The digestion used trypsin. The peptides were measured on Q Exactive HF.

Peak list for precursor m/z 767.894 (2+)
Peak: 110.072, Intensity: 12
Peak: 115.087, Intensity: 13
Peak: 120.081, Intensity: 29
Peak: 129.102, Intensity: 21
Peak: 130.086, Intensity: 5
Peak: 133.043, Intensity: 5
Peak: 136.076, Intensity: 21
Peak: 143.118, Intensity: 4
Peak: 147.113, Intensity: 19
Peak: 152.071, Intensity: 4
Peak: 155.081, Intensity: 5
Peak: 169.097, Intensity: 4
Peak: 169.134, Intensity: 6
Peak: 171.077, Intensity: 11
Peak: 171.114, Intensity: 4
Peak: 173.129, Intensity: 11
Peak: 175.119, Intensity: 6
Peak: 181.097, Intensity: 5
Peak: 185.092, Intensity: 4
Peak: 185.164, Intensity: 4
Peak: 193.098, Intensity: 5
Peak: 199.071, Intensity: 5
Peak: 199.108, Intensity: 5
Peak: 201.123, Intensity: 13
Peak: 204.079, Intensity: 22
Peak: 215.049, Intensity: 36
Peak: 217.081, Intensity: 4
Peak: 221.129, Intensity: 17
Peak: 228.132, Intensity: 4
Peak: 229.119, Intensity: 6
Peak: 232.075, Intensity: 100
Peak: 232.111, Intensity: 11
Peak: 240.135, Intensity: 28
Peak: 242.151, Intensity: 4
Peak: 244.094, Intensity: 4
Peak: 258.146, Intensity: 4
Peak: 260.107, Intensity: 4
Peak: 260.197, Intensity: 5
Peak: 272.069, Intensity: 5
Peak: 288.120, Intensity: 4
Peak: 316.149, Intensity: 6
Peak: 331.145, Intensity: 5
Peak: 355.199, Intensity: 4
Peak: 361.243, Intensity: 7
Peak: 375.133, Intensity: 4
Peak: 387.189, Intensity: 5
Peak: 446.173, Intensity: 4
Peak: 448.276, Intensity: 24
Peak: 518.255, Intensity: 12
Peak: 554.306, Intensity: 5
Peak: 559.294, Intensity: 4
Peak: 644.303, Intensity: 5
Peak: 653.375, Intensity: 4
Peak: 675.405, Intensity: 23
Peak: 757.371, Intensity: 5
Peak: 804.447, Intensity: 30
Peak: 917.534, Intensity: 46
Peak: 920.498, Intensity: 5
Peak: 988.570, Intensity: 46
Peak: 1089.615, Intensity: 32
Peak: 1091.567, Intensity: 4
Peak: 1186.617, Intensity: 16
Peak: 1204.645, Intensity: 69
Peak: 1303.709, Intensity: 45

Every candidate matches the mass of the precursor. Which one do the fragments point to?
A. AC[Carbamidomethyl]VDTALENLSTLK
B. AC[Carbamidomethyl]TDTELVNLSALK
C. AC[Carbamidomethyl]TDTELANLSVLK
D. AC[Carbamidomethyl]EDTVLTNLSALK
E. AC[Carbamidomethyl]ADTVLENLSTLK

Candidate A: AC[Carbamidomethyl]VDTALENLSTLK. Compare the matched b and y ions: 14 for A, 4 for B, 4 for C, 4 for D and 9 for E.

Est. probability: 99%
Peaks accounted for: 147.113 [y1]; 260.197 [y2]; 361.243 [y3]; 448.276 [y4]; 675.405 [y6]; 804.447 [y7]; 917.534 [y8]; 988.570 [y9]; 1089.615 [y10]; 1204.645 [y11]; 1303.709 [y12]; 232.075 [b2]; 331.145 [b3]; 446.173 [b4]; 129.102 [y1-H2O]; 130.086 [y1-NH3]; 204.079 [a2]; 173.129 [int LS-CO]; 199.071 [int DT-H2O]; 201.123 [int LS]; 217.081 [int DT]; 232.111 [int C[Carbamidomethyl]V-CO]; 244.094 [int EN]; 260.107 [int C[Carbamidomethyl]V]; 288.120 [int DTA]; 316.149 [int VDT]; 375.133 [int C[Carbamidomethyl]VD]; 387.189 [int VDTA]; 133.043 [Imm-C(cam)]